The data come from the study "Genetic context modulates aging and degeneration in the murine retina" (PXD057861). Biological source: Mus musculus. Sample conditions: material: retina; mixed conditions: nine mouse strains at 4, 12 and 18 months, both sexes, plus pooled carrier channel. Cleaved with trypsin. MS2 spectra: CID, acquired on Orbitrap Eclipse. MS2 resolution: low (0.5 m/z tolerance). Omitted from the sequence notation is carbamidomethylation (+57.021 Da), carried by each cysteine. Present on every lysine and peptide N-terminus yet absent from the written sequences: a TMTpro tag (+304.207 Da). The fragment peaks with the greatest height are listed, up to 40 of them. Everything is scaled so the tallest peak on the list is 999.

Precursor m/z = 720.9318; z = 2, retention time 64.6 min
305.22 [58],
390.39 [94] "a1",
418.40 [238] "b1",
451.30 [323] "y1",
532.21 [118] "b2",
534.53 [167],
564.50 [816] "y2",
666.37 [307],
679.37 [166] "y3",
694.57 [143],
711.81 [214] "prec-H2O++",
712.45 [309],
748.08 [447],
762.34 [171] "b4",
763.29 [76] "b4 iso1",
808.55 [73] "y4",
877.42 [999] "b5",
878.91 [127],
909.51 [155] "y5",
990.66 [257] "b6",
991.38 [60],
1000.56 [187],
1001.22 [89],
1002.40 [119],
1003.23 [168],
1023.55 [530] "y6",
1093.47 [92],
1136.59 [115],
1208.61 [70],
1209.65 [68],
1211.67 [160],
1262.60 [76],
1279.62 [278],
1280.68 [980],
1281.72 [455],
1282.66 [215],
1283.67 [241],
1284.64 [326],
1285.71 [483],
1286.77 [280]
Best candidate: LNTEDIK
Estimated confidence: very high
Formula: C51[13C]14H111N11[15N]4O20
Theoretical neutral mass: 1439.8481 Da
Explained intensity: 41%
Backbone bonds with an ion: 6 of 6
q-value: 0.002
Stretches of unproven order: none